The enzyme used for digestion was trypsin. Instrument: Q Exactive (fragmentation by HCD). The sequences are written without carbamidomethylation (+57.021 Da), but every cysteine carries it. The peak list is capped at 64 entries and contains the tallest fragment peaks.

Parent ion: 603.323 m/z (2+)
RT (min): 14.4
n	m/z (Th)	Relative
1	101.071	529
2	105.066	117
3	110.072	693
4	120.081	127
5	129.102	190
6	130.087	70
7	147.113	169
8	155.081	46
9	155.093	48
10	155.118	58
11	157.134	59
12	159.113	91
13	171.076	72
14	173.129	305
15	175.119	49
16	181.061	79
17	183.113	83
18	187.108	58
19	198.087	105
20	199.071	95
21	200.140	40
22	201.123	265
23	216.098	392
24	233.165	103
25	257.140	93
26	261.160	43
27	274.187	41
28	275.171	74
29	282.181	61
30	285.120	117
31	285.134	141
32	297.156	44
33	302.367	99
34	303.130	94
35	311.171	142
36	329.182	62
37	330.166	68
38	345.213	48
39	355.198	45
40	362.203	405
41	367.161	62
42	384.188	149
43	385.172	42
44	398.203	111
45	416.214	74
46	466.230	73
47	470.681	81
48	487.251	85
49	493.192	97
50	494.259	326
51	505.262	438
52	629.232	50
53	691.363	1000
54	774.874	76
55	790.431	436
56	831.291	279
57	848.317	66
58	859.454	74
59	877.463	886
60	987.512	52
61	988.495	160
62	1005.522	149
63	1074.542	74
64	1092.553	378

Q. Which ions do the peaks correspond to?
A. 101.071 is immonium Q, 129.102 is y1-H2O, 130.087 is y1-NH3, 147.113 is y1, 159.113 is SV-CO internal, 173.129 is a2, 183.113 is b2-H2O, 187.108 is SV internal, 198.087 is SQ-H2O internal, 201.123 is b2, 216.098 is SQ internal, 275.171 is y2, 285.120 is SQS-H2O internal, 303.130 is SQS internal, 311.171 is b3-H2O, 329.182 is b3, 330.166 is SVE(+14.02) internal, 362.203 is y3, 398.203 is b4-H2O, 416.214 is b4, 487.251 is y4-H2O, 494.259 is y9-H2O^2, 505.262 is y4, 691.363 is y6, 790.431 is y7, 859.454 is y8-H2O, 877.463 is y8, 987.512 is y9-H2O, 988.495 is y9-NH3, 1005.522 is y9, 1074.542 is y10-H2O, 1092.553 is y10

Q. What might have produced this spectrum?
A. ISQSVSVE(+14.02)SQK
Probability: 90%
Also possible: -

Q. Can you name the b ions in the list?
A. b2, b3 and b4.

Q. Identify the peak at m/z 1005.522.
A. That's y9 at m/z 1005.522, in other words the last 9 residues (QSVSVESQK), charge 1+.

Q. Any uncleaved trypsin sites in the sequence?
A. None present.